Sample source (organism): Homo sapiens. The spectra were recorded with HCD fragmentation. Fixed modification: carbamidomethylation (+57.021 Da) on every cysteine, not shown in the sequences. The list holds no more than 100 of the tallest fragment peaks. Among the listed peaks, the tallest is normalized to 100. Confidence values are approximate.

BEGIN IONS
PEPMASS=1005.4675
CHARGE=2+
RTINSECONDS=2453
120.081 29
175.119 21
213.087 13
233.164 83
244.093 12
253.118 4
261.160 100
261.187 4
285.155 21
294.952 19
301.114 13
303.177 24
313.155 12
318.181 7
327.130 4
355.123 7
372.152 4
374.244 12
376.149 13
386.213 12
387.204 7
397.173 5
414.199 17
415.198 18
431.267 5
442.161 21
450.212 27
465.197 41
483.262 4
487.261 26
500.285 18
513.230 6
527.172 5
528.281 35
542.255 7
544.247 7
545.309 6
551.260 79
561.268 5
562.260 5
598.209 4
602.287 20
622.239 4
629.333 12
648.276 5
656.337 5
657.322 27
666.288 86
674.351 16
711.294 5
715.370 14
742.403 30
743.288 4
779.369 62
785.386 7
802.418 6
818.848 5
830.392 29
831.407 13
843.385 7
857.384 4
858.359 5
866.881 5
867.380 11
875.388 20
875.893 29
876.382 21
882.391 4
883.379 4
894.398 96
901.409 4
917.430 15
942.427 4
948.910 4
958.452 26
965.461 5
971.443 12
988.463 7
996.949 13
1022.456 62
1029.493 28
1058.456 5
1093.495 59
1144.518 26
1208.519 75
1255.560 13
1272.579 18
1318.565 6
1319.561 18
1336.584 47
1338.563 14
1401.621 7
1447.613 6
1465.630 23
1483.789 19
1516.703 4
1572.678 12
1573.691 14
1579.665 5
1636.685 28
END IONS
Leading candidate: LFLGNEQDAQDLDTM(ox)QR - 0.99
Modified residues: oxidation on M15 | Calculated monoisotopic mass: 2008.9160 Da | Error: +2.2 ppm | Intensity explained: 78% | Cleavages seen: 15 of 16 | Neutral mass: 2008.920 Da
Fragment matches:
- b2, 261.160
- y7, 894.398
- y5, 666.288
- a2, 233.164
- y4, 551.260
- y10, 1208.519
- y6, 779.369
- y8, 1022.456
- y9, 1093.495
- y11, 1336.584
- b5-NH3, 528.281
- Imm-F, 120.081
- y15^2 M+1, 875.893
- y9-CH4SO, 1029.493
- y14, 1636.685
- y3, 450.212
- b6-NH3, 657.322
- y10-CH4SO, 1144.518
- y4-CH4SO, 487.261
- y8-CH4SO, 958.452
- y2, 303.177
- y12, 1465.630
- internal LGN, 285.155
- y1, 175.119
- y7-H2O, 876.382
- y5-CH4SO, 602.287
- y15^2, 875.388
- y11-CH4SO, 1272.579
- y11-NH3, 1319.561
- internal LGNE, 414.199
- b6, 674.351
- b8, 917.430
- y14-CH4SO M+1, 1573.691
- y6-CH4SO, 715.370
- precursor-NH3^2, 996.949
- internal GNE, 301.114
- y14-CH4SO, 1572.678
- b3, 374.244
- b9-NH3, 971.443
- y3-CH4SO, 386.213
- internal NE, 244.093
- y12-CH4SO, 1401.621
- b7-NH3, 785.386
- y15-CH4SO^2, 843.385
- internal FLG, 318.181
- b9, 988.463
- y11-H2O, 1318.565
- b5, 545.309
- b7, 802.418
- y12-H2O, 1447.613
- y13, 1579.665
- b4, 431.267
- y15-NH3^2, 866.881
- y14^2, 818.848
- y5-H2O, 648.276
- b6-H2O, 656.337
- internal NEQ, 372.152